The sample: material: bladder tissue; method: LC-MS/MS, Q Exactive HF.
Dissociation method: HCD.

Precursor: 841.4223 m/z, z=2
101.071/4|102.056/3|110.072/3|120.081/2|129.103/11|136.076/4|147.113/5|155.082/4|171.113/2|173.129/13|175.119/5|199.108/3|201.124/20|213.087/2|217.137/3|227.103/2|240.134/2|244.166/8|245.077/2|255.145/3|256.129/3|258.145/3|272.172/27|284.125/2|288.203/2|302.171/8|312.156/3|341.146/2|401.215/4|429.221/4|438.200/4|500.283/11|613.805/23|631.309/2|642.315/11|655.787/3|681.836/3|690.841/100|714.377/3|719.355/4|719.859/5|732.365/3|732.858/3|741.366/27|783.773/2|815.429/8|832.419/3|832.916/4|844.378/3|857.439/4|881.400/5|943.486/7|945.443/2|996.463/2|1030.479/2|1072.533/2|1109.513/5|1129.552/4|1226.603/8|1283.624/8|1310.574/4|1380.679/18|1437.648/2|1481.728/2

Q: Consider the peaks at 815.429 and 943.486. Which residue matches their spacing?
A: Measured gap 128.057 versus residue mass 128.059: a match to glutamine (Q).

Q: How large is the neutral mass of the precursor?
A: A neutral mass of 1680.830 Da follows from (m/z − 1.00728) × 2.

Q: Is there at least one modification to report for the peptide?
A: Nope.

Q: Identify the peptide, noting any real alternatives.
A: TVTPGPGEQTVDVEPR (confident, 99%)

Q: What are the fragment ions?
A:
Imm-Q: 101.071
Imm-E: 102.056
int(PG): 155.082
int(TP-CO): 171.113
a(2): 173.129
y(1): 175.119
int(TP): 199.108
b(2): 201.124
int(EP): 227.103
y(2)-NH3: 255.145
int(TPG): 256.129
y(2): 272.172
int(PGE): 284.125
b(3): 302.171
int(GPGE): 341.146
y(3): 401.215
int(PGPGE): 438.200
y(4): 500.283
y(11)++: 613.805
y(12)++: 642.315
y(13)-H2O++: 681.836
y(13)++: 690.841
y(6): 714.377
y(14)-H2O++: 732.365
y(14)-NH3++: 732.858
y(14)++: 741.366
y(7): 815.429
parent-H2O++: 832.419
parent-NH3++: 832.916
y(8): 943.486
y(9): 1072.533
y(10): 1129.552
y(11): 1226.603
y(12): 1283.624
y(13): 1380.679
y(14): 1481.728

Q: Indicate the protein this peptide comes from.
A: Transcriptional-regulating factor 1 (TRERF1, Q96PN7), residues 765 to 780.

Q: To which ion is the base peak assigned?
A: The peak at m/z 690.841 is assigned to y(13)++, which represents the last 13 residues (PGPGEQTVDVEPR), charge 2+.

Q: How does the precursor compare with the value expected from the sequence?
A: m/z calculated: 841.4232. Resulting error: -1.1 ppm.

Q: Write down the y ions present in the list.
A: y1, y2, y3, y4, y6, y7, y8, y9, y10, y11, y12, y13 and y14.